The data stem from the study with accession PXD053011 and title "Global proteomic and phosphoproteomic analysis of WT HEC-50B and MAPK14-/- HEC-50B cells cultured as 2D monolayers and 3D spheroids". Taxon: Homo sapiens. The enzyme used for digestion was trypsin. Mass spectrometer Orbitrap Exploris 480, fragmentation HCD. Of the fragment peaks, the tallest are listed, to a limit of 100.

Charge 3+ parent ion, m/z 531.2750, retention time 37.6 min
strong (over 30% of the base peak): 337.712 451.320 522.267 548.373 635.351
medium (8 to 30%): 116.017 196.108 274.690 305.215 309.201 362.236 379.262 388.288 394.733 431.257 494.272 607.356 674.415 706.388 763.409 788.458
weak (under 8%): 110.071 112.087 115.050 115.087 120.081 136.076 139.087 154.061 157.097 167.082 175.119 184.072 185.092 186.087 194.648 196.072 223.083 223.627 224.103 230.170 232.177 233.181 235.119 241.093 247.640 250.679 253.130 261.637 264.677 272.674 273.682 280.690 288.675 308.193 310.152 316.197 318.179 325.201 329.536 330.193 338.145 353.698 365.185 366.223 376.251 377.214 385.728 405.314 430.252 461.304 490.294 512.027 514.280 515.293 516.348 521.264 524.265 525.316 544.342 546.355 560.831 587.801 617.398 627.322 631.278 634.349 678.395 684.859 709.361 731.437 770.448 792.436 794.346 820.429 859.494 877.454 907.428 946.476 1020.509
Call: (tmtpro)-GC(cam)LAGGGS(ph)PK(tmtpro)
Assignment confidence: 0.99
PTMs: a TMTpro tag on the N-terminus, carbamidomethylation on C2, phosphorylation on S8 and a TMTpro tag on K10; Elemental formula: C52[13C]14H113N14[15N]4O22PS; Theoretical neutral mass: 1590.8086 Da; Precursor error: -3.4 ppm; Backbone bonds with an ion: 9 of 9; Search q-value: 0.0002; Taxon: Homo sapiens; Order not fixed by the main ion series: none
Assigned peaks: 115.050 -> int. GG, 186.087 -> int. AGG, 274.690 -> y2++, 305.215 -> cleaved tag, 309.201 -> y3-H3PO4++, 337.712 -> y4-H3PO4++, 362.236 -> b1+, 366.223 -> y5-H3PO4++, 394.733 -> y6-H3PO4++, 430.252 -> y7-H3PO4++, 451.320 -> y1+, 494.272 -> a2+, 522.267 -> b2+, 548.373 -> y2+, 607.356 -> a3+, 617.398 -> y3-H3PO4+, 635.351 -> b3+, 674.415 -> y4-H3PO4+, 678.395 -> a4+, 706.388 -> b4+, 731.437 -> y5-H3PO4+, 763.409 -> b5+, 788.458 -> y6-H3PO4+, 792.436 -> a6+, 820.429 -> b6+, 859.494 -> y7-H3PO4+, 877.454 -> b7+, 946.476 -> b8-H3PO4+